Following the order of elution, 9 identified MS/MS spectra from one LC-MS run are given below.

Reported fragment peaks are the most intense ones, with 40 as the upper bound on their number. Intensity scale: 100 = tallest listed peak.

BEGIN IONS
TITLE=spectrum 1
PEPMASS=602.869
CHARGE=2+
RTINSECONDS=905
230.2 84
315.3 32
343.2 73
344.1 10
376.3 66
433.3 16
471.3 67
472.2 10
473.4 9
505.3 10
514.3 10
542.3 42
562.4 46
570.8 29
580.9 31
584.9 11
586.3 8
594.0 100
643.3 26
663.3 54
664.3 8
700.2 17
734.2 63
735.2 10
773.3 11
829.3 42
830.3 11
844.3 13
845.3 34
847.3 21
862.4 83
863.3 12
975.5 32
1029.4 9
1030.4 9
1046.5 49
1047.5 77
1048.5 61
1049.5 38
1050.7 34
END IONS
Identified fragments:
376.3	y(1)+
505.3	y(2)+
562.4	y(3)+
663.3	y(4)+
734.2	y(5)+
862.4	y(6)+
343.2	b(1)+
471.3	b(2)+
542.3	b(3)+
643.3	b(4)+
829.3	b(6)+
315.3	a(1)+
514.3	a(3)+
594.0	precursor-H2O++
472.2	b(2)+ iso1
664.3	y(4)+ iso1
735.2	y(5)+ iso1
830.3	b(6)+ iso1
863.3	y(6)+ iso1
Proposed peptide: (tmt)-LQATGEK(tmt)
Confidence: 99%

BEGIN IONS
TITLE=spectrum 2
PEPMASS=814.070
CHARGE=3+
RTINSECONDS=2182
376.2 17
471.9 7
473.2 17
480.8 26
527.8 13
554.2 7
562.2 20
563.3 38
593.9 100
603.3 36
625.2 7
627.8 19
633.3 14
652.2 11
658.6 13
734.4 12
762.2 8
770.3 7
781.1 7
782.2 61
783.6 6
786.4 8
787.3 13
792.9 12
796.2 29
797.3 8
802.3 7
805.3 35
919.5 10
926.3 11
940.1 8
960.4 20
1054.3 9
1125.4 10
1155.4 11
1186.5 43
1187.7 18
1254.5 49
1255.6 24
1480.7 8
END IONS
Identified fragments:
376.2	y(1)+
562.2	y(2)+
633.3	y(3)+
762.2	y(4)+
960.4	y(6)+
480.8	y(6)++
1186.5	y(8)+
593.9	y(8)++
658.6	y(9)++
919.5	y(14)++
603.3	b(3)+
926.3	b(6)+
1054.3	b(7)+
527.8	b(7)++
1125.4	b(8)+
563.3	b(8)++
1254.5	b(9)+
627.8	b(9)++
1480.7	b(11)+
940.1	b(15)++
554.2	b(8)-H2O++
1187.7	y(8)+ iso1
1255.6	b(9)+ iso1
Proposed peptide: (tmt)-EDEPPEQAEPEPTEAWK(tmt)
Confidence: 99%

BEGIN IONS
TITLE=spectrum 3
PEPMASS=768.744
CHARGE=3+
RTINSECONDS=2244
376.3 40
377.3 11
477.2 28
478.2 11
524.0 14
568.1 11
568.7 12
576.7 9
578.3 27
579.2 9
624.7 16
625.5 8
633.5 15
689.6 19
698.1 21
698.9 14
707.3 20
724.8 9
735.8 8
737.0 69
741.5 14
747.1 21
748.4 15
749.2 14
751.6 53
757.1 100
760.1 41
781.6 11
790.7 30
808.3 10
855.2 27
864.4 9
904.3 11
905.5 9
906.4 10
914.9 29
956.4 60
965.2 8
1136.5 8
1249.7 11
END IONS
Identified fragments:
376.3	y(1)+
477.2	y(2)+
578.3	y(3)+
707.3	y(4)+
808.3	y(5)+
735.8	y(12)++
906.4	b(7)+
568.7	b(10)++
624.7	b(11)++
864.4	b(15)++
914.9	b(16)++
965.2	b(17)++
790.7	b(14)-H2O++
377.3	y(1)+ iso1
478.2	y(2)+ iso1
579.2	y(3)+ iso1
Proposed peptide: (tmt)-ATQFTGATGAIM(ox)TTETTK(tmt)
Confidence: 90%

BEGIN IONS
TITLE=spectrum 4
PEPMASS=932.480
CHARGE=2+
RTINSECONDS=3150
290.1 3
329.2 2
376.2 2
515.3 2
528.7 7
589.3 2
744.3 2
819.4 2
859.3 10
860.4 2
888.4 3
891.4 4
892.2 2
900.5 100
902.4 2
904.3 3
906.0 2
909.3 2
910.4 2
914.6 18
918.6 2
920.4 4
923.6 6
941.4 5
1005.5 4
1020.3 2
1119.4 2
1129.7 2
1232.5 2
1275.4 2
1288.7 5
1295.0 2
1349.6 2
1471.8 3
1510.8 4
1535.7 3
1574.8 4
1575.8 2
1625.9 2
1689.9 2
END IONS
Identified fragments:
290.1	y(2)+
1005.5	y(8)+
1349.6	y(11)+
1535.7	y(12)+
329.2	b(1)+
515.3	b(2)+
859.3	b(5)+
1119.4	b(7)+
1232.5	b(8)+
1574.8	b(11)+
1689.9	b(12)+
923.6	precursor-H2O++
860.4	b(5)+ iso1
1575.8	b(11)+ iso1
Proposed peptide: (tmt)-VWTQDM(ox)ILQVDDR
Confidence: 90%

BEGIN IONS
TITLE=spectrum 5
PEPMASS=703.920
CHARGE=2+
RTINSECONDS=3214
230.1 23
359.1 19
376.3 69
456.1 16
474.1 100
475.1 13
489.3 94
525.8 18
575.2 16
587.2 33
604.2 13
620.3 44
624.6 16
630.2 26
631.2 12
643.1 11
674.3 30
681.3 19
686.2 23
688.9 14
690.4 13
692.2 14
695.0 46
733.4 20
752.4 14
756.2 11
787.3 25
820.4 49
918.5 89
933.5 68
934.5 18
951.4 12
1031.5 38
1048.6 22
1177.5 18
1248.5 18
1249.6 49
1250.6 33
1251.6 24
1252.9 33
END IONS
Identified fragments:
376.3	y(1)+
489.3	y(2)+
620.3	y(3)+
733.4	y(4)+
820.4	y(5)+
933.5	y(6)+
1048.6	y(7)+
359.1	b(1)+
474.1	b(2)+
587.2	b(3)+
674.3	b(4)+
787.3	b(5)+
918.5	b(6)+
1031.5	b(7)+
456.1	b(2)-H2O+
695.0	precursor-H2O++
475.1	b(2)+ iso1
934.5	y(6)+ iso1
Proposed peptide: (tmt)-EDISIMIK(tmt)
Confidence: 99%

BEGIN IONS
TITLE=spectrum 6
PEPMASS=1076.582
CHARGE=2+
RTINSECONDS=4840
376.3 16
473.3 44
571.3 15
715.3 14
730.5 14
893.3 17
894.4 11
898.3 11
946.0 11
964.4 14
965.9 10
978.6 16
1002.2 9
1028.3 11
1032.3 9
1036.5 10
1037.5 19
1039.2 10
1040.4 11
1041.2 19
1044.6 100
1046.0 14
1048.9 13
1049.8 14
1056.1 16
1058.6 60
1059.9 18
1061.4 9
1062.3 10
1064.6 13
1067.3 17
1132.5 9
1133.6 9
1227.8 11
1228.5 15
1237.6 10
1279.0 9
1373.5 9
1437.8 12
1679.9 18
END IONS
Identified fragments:
376.3	y(1)+
473.3	y(2)+
715.3	y(4)+
571.3	b(3)+
1062.3	b(7)+
1437.8	b(10)+
1679.9	b(12)+
1044.6	b(7)-H2O+
Proposed peptide: (tmt)-LLDNTM(ox)EIFDIEPK(tmt)
Confidence: 90%

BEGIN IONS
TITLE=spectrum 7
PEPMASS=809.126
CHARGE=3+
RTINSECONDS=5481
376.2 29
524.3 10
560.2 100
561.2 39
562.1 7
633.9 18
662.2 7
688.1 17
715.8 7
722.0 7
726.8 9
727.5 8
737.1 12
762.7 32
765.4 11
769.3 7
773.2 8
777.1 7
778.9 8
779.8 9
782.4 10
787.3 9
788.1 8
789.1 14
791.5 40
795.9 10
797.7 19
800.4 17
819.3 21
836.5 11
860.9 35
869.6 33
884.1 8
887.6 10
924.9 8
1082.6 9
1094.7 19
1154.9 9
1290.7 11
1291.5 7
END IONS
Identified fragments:
376.2	y(1)+
560.2	y(3)+
688.1	y(4)+
789.1	y(5)+
722.0	y(12)++
778.9	y(13)++
633.9	b(10)++
662.2	b(11)++
726.8	b(12)++
762.7	b(13)++
819.3	b(14)++
869.6	b(15)++
769.3	y(13)-H2O++
737.1	b(5)-H2O+
561.2	y(3)+ iso1
Proposed peptide: (tmt)-EPDALDLGILGEALTQPSK(tmt)
Confidence: 90%

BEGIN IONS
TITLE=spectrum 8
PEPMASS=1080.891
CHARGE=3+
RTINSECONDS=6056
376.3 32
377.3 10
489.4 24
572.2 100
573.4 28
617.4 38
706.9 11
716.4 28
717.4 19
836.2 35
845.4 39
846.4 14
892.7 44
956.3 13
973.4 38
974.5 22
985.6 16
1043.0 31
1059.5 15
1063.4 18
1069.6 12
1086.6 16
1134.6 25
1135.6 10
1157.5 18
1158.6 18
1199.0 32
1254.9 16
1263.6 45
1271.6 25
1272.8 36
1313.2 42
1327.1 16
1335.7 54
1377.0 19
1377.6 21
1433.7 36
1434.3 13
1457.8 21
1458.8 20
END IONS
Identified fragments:
376.3	y(1)+
489.4	y(2)+
617.4	y(3)+
716.4	y(4)+
845.4	y(5)+
973.4	y(6)+
1086.6	y(7)+
1157.5	y(8)+
1271.6	y(9)+
1457.8	y(10)+
572.2	b(3)+
1059.5	b(7)+
706.9	b(10)++
836.2	b(12)++
892.7	b(13)++
985.6	b(14)++
1043.0	b(15)++
1134.6	b(17)++
1199.0	b(18)++
1377.0	b(21)++
1433.7	b(22)++
956.3	y(6)-NH3+
1069.6	y(7)-NH3+ or b(16)-NH3++
377.3	y(1)+ iso1
573.4	b(3)+ iso1
846.4	y(5)+ iso1
974.5	y(6)+ iso1
1458.8	y(10)+ iso1
Proposed peptide: (tmt)-NLDPFNEHTDEELWNALQEVQLK(tmt)
Confidence: 99%

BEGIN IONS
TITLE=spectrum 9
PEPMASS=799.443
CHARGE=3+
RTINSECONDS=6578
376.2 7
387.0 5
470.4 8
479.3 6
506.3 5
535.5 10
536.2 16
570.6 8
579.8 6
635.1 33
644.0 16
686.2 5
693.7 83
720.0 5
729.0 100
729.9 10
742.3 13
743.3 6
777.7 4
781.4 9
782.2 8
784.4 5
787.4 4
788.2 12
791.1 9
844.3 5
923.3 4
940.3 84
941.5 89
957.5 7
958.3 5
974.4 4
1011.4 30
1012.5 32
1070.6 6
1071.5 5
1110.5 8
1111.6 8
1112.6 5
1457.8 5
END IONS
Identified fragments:
742.3	y(6)+
940.3	y(8)+
1011.4	y(9)+
506.3	y(9)++
1110.5	y(10)+
686.2	b(4)+
844.3	b(6)+
957.5	b(7)+
479.3	b(7)++
1070.6	b(8)+
536.2	b(8)++
644.0	b(10)++
693.7	b(11)++
729.0	b(12)++
1111.6	b(19)++
923.3	y(8)-NH3+
635.1	b(10)-H2O++
743.3	y(6)+ iso1
1071.5	b(8)+ iso1
Proposed peptide: (tmt)-DDLIASILSEVAPTPLDELR
Confidence: 90%

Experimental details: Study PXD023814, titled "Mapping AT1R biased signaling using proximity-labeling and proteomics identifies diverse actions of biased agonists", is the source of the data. Biological source: Homo sapiens. Doxycycline-induced AT1R-APEX cells, biotin-phenol/H2O2 labeling, TCA precipitation, streptavidin enrichment, LysC/trypsin on-bead digestion, SL-TMT labeling and pooling, Sep-Pak C18; Orbitrap Fusion / Fusion Lumos LC-MS/MS. The sample: material: cells (streptavidin-enriched proximity-labeled proteins); genotype: doxycycline-inducible AT1R-APEX overexpression; extract: biotin-streptavidin enrichment; method: TMT multiplexed labeling, Orbitrap. The proteins had been digested by trypsin. Fragmented using CID. MS2 resolution: low (0.5 m/z tolerance).